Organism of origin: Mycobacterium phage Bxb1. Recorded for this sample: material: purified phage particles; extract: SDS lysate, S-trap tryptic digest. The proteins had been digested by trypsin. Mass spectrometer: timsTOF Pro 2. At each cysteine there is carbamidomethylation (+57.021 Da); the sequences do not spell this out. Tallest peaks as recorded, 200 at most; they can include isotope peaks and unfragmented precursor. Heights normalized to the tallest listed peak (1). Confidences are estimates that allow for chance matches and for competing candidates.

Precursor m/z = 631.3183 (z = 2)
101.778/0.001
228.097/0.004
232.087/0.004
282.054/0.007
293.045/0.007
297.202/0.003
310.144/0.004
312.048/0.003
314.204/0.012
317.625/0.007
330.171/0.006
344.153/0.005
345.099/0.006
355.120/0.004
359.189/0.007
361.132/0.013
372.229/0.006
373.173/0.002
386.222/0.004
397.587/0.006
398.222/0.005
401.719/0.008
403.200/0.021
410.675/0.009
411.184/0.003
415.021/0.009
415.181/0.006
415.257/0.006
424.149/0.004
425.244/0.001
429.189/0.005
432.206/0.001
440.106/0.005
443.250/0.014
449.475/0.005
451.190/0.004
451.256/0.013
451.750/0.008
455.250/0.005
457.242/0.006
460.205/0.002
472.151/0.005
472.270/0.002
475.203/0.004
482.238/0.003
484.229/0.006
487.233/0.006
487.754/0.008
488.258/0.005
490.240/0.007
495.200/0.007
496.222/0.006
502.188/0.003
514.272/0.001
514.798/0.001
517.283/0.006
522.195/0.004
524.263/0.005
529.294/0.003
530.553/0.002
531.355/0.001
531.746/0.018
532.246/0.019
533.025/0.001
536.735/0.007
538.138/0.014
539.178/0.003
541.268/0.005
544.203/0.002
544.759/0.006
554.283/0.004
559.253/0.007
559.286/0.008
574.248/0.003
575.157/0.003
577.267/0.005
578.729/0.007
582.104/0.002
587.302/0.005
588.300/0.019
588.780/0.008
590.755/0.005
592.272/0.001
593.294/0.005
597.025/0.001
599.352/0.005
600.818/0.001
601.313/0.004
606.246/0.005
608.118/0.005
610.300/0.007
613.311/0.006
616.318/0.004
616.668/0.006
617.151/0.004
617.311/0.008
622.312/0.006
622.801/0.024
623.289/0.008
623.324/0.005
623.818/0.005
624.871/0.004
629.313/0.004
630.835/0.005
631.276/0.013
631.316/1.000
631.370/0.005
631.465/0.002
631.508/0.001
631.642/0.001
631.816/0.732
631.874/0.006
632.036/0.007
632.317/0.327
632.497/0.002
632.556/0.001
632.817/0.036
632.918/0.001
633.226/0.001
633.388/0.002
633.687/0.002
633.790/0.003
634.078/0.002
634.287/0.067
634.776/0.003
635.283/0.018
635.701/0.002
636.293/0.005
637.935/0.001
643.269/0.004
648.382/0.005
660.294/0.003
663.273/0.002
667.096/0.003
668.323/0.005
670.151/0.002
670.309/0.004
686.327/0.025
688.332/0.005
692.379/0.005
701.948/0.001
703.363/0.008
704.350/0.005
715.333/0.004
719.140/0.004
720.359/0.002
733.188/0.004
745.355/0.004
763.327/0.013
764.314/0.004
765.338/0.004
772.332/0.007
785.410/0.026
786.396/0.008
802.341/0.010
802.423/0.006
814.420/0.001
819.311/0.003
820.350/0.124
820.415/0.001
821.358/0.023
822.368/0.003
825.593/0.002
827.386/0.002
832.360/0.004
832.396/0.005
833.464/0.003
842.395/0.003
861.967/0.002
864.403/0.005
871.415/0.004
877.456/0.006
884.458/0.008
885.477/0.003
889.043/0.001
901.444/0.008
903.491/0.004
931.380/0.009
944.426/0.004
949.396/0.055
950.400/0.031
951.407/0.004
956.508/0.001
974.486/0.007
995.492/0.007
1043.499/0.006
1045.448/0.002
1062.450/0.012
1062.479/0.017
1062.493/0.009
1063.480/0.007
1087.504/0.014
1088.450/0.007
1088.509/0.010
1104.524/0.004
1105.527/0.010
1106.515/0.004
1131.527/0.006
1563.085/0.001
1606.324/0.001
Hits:
- SGSEVVWRGER: confident, 99%
Elemental formula: C53H84N18O18 | Theoretical neutral mass: 1260.6211 Da | Error: +0.8 ppm | Explained intensity: 35% | Cleavages seen: 8 of 10 | Neutral mass: 1260.622 Da | Stretches of unproven order: S1-G2, G9-E10
Interpreted peaks:
631.316,precursor²⁺
785.410,y6-NH3
686.327,y5-NH3
622.801,precursor-NH3²⁺
1087.504,b10
361.132,b4
451.256,y7²⁺
1088.509,b10 isotope
559.286,y9²⁺
884.458,y7-NH3
401.719,y6²⁺
703.363,y5
901.444,b8
622.312,precursor-H2O²⁺
802.423,y6
517.283,y4
344.153,y3-NH3
541.268,b6-H2O
745.355,b7
232.087,b3
460.205,b5
432.206,a5
Likely interfering peptide: SLLEGEGSSGGGGR (2+, m/z 631.80): b3 314.204, y5 403.200, b4 443.250, y7 577.267, b6 629.313, y8 634.287, y9 763.327, y10 820.350, y11 949.396, y12 1062.479